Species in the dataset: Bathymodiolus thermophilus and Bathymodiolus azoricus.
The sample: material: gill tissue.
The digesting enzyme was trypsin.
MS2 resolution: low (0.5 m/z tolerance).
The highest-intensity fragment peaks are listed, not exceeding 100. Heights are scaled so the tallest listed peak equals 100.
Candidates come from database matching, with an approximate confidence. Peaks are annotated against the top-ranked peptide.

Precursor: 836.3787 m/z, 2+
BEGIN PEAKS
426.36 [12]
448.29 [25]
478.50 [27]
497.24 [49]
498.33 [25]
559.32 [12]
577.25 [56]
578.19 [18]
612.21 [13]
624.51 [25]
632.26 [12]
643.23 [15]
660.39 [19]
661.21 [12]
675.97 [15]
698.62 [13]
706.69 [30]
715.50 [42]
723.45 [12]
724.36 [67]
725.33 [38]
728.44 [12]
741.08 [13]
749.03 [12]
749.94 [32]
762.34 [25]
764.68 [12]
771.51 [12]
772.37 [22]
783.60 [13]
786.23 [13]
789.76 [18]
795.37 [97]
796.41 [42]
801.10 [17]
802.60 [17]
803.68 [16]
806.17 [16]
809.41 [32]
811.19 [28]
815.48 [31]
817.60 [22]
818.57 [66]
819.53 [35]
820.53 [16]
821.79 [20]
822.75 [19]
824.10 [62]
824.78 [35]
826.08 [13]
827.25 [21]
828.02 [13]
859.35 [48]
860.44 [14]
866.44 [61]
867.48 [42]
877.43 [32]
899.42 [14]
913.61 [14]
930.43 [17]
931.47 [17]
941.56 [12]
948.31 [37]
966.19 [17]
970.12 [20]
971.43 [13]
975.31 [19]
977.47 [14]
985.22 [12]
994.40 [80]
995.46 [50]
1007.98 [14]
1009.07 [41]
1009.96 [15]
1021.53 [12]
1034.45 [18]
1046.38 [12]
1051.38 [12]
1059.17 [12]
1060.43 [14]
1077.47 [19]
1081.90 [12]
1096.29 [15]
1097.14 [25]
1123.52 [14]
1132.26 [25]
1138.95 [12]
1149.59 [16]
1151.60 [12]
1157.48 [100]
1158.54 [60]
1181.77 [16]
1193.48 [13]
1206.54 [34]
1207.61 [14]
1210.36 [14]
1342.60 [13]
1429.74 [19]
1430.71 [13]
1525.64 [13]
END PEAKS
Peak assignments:
m/z 448.29: y4
m/z 497.24: b5-H2O
m/z 577.25: y5
m/z 578.19: y5 isotope
m/z 660.39: b6-H2O
m/z 715.50: y13^2
m/z 724.36: y6
m/z 725.33: y6 isotope
m/z 795.37: y7
m/z 796.41: y7 isotope
m/z 866.44: y8
m/z 867.48: y8 isotope
m/z 877.43: b8
m/z 930.43: b9-H2O
m/z 948.31: b9
m/z 977.47: y9-NH3
m/z 994.40: y9
m/z 995.46: y9 isotope
m/z 1077.47: b10-H2O
m/z 1157.48: y10
m/z 1158.54: y10 isotope
m/z 1206.54: b11-H2O
m/z 1207.61: b11-H2O isotope
m/z 1342.60: y12
m/z 1429.74: y13
m/z 1430.71: y13 isotope
m/z 1525.64: b14
What it could be:
#1 ELSNAYQAAFEGDEK [0.99]
Molecular formula: C72H106N18O28
Calculated monoisotopic mass: 1670.7424 Da
Precursor mass error: +0.3 ppm
Share of listed intensity explained: 43%
Backbone bonds with an ion: 10 of 14
Precursor neutral mass: 1670.743 Da
Residues whose order the peaks leave open: E1-L2, N4-A5, G12-E14